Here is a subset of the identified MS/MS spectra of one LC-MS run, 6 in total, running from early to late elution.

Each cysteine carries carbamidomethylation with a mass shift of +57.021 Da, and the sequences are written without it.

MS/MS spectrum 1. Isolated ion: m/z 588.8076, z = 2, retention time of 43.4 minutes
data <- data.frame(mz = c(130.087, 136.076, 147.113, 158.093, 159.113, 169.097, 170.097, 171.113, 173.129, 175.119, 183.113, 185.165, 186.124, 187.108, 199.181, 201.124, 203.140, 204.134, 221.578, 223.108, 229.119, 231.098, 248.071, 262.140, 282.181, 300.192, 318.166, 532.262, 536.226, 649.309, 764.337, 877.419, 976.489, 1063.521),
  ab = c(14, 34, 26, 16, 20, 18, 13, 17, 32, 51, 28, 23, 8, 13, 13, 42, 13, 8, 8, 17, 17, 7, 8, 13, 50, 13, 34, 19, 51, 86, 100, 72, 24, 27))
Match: LSVLDLSCNR
Confidence: 99%
Could also be: none
Chemical formula: C48H85N15O17S; Intensity explained: 74%; Protein match: Monocyte differentiation antigen CD14 (CD14, Q9TTT3)
Annotation:
y1 175.119
y4 536.226
y5 649.309
y6 764.337
y7 877.419
y8 976.489
y9 1063.521
y9^2+ 532.262
b2 201.124
b3 300.192
y1-NH3 158.093
b2-H2O 183.113
b3-H2O 282.181
a2 173.129
SV-CO internal 159.113
SV-H2O internal 169.097
SV internal 187.108
LD internal 229.119
SC internal 248.071

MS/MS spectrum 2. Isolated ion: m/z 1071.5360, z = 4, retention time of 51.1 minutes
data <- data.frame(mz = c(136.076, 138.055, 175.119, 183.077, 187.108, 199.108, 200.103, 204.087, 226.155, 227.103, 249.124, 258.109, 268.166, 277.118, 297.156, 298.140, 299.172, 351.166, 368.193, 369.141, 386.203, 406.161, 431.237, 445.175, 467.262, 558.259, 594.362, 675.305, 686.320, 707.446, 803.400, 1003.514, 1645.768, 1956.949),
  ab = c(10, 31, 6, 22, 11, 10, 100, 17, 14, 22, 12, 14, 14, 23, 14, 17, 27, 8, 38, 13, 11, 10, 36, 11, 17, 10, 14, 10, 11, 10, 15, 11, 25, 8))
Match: AQVSVFEEGAEPEAM(ox)LQVLGPKPTLPEATEDTVKEDAANR
Confidence: 90%
Could also be: none
Chemical formula: C184H296N48O67S; Intensity explained: 81%; Protein match: Gelsolin (GSN, Q28372)
Annotation:
y1 175.119
y4 431.237
y6 675.305
y7 803.400
y9 1003.514
y15 1645.768
y18 1956.949
b2 200.103
b3 299.172
b4 386.203
b2-NH3 183.077
b4-H2O 368.193
b5-H2O 467.262
VS internal 187.108
PT internal 199.108
PK internal 226.155
EP internal 227.103
FE-CO internal 249.124
EGA internal 258.109
LGP internal 268.166
FE internal 277.118
AEP internal 298.140
FEE internal 406.161
PEAM(ox) internal 445.175
PEAM(ox)L internal 558.259
PEAM(ox)LQ internal 686.320

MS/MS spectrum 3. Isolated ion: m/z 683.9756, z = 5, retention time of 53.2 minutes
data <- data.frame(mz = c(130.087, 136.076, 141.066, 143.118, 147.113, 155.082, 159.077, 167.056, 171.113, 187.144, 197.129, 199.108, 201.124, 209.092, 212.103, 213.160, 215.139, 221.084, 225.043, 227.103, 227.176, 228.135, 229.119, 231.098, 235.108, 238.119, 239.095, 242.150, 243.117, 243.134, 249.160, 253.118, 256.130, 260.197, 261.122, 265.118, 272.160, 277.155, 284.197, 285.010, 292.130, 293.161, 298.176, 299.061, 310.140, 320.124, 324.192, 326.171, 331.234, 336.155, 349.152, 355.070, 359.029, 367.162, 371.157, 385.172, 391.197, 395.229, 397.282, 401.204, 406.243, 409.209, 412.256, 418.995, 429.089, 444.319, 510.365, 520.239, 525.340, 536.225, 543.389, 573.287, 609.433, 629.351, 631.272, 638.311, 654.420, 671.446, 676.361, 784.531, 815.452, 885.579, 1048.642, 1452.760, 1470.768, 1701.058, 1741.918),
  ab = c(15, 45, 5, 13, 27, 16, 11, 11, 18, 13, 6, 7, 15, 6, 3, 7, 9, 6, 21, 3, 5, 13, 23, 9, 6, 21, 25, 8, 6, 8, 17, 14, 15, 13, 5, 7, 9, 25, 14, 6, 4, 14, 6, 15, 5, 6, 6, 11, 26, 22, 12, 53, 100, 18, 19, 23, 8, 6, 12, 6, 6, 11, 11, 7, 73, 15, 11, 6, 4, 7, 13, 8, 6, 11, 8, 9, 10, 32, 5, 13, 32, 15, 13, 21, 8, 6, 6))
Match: EVVPRPHPGVTEATITGLEPGTEYTIQVIAIK
Confidence: 90%
Could also be: none
Chemical formula: C154H251N39O48; Intensity explained: 37%; Protein match: Fibronectin (FN1, Q28377)
Annotation:
y1 147.113
y2 260.197
y3 331.234
y4 444.319
y5 543.389
y6 671.446
y7 784.531
y8 885.579
y9 1048.642
b2 229.119
b7 815.452
b14 1470.768
b17 1741.918
y1-NH3 130.087
y6-NH3 654.420
b13-H2O^2+ 676.361
b14-H2O 1452.760
a2 201.124
PGT-H2O internal 238.119
PGT internal 256.130
ITG internal 272.160
VIA internal 284.197
EPGT internal 385.172
VIAI internal 397.282
VTEA internal 401.204
QVIA internal 412.256
imm(Y) 136.076

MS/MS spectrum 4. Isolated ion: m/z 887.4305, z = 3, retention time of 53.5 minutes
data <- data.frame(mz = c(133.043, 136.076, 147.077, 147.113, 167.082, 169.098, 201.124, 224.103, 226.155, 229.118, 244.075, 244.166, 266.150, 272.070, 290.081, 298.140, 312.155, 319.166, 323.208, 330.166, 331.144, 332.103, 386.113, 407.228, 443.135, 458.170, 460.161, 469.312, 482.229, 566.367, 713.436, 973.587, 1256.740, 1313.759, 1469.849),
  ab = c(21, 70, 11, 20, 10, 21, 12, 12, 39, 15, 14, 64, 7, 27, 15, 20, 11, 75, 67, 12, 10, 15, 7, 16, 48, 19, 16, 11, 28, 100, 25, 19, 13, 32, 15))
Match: ECNGCPAECLGVGPSVFIFPPKPK
Confidence: 90%
Could also be: none
Chemical formula: C118H182N30O34S3; Intensity explained: 66%; Protein match: Immunoglobulin heavy constant mu (IGHM, A0A5F5PLA4)
Annotation:
y1 147.113
y2 244.166
y4 469.312
y5 566.367
y6 713.436
y8 973.587
y11 1256.740
y12 1313.759
y14 1469.849
b2 290.081
y2-H2O 226.155
b2-H2O 272.070
b3-H2O 386.113
b4-H2O 443.135
PA internal 169.098
PAE internal 298.140
PPK internal 323.208
CLG internal 331.144
CNG internal 332.103
CPAE internal 458.170
imm(C(cam)) 133.043

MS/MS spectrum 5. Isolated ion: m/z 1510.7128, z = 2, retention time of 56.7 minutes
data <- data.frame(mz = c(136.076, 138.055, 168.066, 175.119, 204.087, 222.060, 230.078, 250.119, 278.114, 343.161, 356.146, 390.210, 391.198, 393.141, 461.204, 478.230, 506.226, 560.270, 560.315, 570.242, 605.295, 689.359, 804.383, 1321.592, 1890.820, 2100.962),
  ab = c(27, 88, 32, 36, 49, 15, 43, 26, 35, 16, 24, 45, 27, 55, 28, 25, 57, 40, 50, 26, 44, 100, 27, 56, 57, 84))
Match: VLDNYLTTPLPEEVDETSAEDEGISQR
Confidence: 90%
Could also be: none
Chemical formula: C128H202N32O52; Intensity explained: 75%; Protein match: Chloride intracellular channel protein 1 (CLIC1, F6ZHQ5)
Annotation:
y1 175.119
y3 390.210
y5 560.315
y6 689.359
y7 804.383
y12 1321.592
y17 1890.820
y19 2100.962
b5 605.295
DN internal 230.078
NY-CO internal 250.119
NY internal 278.114
LDN internal 343.161
PEE internal 356.146
NYL internal 391.198
DNY internal 393.141
LDNY internal 506.226
PEEVD internal 570.242
imm(Y) 136.076

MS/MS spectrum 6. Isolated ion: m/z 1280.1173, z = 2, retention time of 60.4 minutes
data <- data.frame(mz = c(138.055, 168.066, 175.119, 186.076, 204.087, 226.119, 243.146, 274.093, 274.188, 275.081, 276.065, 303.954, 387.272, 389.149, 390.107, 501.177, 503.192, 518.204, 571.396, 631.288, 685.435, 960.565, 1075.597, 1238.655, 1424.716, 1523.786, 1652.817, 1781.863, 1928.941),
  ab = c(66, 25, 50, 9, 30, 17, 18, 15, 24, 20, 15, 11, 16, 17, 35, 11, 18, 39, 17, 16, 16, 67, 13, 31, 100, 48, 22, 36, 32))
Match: KNCDLFEEVGEYDFQNALIVR
Confidence: 99%
Could also be: none
Chemical formula: C113H171N29O37S; Intensity explained: 81%; Protein match: Albumin (ALB, P35747)
Annotation:
y1 175.119
y2 274.188
y3 387.272
y5 571.396
y6 685.435
y8 960.565
y9 1075.597
y10 1238.655
y12 1424.716
y13 1523.786
y14 1652.817
y15 1781.863
y16 1928.941
b2 243.146
b4 518.204
b5 631.288
b2-NH3 226.119
b4-NH3 501.177
NC internal 275.081
CD internal 276.065
CDL internal 389.149
NCD internal 390.107
NCDL internal 503.192

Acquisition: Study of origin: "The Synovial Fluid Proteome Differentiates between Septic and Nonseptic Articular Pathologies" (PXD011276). Species sampled: Equus caballus. Experimental condition: material: synovial fluid; health: healthy; collection: post mortem, abattoir; extract: ProteoMiner low-abundance protein enrichment, on-bead tryptic digest. Protease for the digest: trypsin. The spectra were recorded on Q Exactive.